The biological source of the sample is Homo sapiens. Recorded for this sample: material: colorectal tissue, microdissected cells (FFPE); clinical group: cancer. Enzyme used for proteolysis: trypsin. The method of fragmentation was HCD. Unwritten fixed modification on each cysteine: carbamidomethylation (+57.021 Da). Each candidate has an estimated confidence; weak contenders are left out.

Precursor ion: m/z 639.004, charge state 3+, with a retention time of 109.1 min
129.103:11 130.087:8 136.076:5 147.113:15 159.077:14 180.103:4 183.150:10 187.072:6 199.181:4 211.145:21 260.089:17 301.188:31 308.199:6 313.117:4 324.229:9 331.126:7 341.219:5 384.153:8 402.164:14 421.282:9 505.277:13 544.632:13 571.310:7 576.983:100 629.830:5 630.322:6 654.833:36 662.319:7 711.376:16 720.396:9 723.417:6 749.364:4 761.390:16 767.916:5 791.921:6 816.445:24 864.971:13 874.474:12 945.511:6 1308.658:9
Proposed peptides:
* DAPPLLPSDTGQGYRTVK (confidence 0.90)
Elemental formula: C84H135N23O28
Organism: Homo sapiens
Labelled peaks: y1 at 147.113, y6 at 723.417, y9^2 at 505.277, y12 at 1308.658, y12^2 at 654.833, y13^2 at 711.376, y14^2 at 767.916, y15^2 at 816.445, y15^3 at 544.632, y16^2 at 864.971, y16^3 at 576.983, b2 at 187.072, y1-18 at 129.103, y1-17 at 130.087, a2 at 159.077, internal-PPL at 308.199, internal-PLL at 324.229, internal-DTGQ at 402.164, internal-PPLL at 421.282, imm Y at 136.076